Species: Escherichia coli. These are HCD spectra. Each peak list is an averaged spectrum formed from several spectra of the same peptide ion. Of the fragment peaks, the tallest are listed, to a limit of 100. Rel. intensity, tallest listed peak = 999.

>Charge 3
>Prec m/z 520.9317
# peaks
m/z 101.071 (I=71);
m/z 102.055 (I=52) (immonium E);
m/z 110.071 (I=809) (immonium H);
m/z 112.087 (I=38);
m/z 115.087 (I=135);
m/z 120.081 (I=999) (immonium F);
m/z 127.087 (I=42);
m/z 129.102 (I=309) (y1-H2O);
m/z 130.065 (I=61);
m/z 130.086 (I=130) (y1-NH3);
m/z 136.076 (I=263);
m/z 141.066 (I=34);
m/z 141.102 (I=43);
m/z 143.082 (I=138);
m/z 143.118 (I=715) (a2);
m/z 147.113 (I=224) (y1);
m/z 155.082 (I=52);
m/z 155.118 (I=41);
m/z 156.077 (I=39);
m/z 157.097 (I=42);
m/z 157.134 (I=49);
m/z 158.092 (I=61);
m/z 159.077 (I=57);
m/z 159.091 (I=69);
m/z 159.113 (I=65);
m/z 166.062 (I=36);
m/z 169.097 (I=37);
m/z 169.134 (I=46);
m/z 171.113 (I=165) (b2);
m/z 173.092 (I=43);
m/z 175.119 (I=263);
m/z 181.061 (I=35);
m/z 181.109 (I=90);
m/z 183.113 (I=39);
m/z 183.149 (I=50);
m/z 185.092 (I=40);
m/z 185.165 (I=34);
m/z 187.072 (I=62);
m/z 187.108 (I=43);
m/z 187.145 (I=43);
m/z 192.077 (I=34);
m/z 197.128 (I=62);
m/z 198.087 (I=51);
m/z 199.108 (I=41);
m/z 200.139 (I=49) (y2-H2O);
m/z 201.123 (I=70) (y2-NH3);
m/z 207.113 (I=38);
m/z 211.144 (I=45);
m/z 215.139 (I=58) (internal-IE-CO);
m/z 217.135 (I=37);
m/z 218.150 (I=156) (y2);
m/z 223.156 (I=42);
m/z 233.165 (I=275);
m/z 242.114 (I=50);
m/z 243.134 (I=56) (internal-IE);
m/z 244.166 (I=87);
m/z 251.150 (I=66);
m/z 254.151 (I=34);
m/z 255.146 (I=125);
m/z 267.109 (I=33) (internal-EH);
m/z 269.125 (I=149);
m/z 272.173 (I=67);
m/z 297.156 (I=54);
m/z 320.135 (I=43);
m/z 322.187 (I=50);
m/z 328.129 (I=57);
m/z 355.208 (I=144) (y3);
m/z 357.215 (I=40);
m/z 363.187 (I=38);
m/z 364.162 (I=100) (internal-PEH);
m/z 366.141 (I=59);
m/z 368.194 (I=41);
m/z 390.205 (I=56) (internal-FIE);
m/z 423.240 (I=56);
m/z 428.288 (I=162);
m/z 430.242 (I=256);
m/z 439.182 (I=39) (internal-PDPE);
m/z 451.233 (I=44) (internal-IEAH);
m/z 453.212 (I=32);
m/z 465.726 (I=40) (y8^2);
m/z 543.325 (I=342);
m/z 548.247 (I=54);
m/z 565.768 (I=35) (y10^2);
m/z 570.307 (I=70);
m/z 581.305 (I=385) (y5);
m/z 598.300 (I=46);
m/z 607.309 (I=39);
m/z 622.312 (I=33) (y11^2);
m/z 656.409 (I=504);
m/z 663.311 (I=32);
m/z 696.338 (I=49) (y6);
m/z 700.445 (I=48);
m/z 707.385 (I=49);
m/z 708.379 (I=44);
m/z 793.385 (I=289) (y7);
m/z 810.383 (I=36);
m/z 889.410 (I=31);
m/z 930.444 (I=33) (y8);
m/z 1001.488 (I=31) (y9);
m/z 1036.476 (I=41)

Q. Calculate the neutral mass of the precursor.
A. 1559.773 Da, where the mass equals 3 times (m/z − 1.00728).

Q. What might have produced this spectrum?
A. GLFIEAHPDPEHAK (prob. 0.99)

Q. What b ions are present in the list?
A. b2.

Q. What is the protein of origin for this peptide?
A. 2-dehydro-3-deoxyphosphooctonate aldolase (kdsA, P0A715), residues 235 to 248.